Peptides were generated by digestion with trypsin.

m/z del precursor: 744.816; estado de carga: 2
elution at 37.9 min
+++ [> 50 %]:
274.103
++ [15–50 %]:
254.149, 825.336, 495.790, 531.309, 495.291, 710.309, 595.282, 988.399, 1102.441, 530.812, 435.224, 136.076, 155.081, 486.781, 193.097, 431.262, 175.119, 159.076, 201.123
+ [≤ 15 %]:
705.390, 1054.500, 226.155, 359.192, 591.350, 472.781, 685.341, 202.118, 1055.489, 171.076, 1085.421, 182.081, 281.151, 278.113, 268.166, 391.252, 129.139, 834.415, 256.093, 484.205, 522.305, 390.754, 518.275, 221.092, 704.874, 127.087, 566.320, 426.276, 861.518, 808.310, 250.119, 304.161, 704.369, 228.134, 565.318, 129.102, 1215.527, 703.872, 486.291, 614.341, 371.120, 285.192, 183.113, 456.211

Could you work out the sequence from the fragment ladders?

Taking the precursor at m/z 744.816 with its charge of 2+, we get a neutral mass of 1487.617 Da.

y ladder, starting at 19.018 for water plus a proton, read from the C-terminus:
y1 175.119: +156.101 = R
y2 304.161: +129.042 = E
y4 595.282: +291.121 = a gap, perhaps Q + Y
y5 710.309: +115.027 = D
y6 825.336: +115.027 = perhaps D
y7 988.399: +163.063 = Y
y8 1102.441: +114.042 = N
y9 1215.527: +113.086 = L/I
The gap from the last y ion to the whole peptide (MH+) is 273.10, which corresponds to a gap, perhaps S + W

b series read N-terminus first; origin at a proton (1.007):
b2 159.076: +158.069 = a gap, perhaps A + S, or G + T
b3 274.103: +115.027 = D

Together the steps give {158.069}DLNY{115.027}D{291.121}ER, with each open stretch written as its mass. Read L as L or I.

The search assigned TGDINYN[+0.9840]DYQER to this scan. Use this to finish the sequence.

158.069 = TG (calculated 158.069)
115.027 = N[+0.9840] (calculated 115.027)
291.121 = YQ (calculated 291.122)
The peptide's calculated mass is 1487.616 Da.

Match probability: 99%
Fragment ions:
175.12 → y1+
304.16 → y2+
595.28 → y4+
710.31 → y5+
825.34 → y6+
988.40 → y7+
1102.44 → y8+
1215.53 → y9+
159.08 → b2+
274.10 → b3+
808.31 → y6-NH3+
1085.42 → y8-NH3+
256.09 → b3-H2O+
484.21 → b5-NH3+
136.08 → Y immonium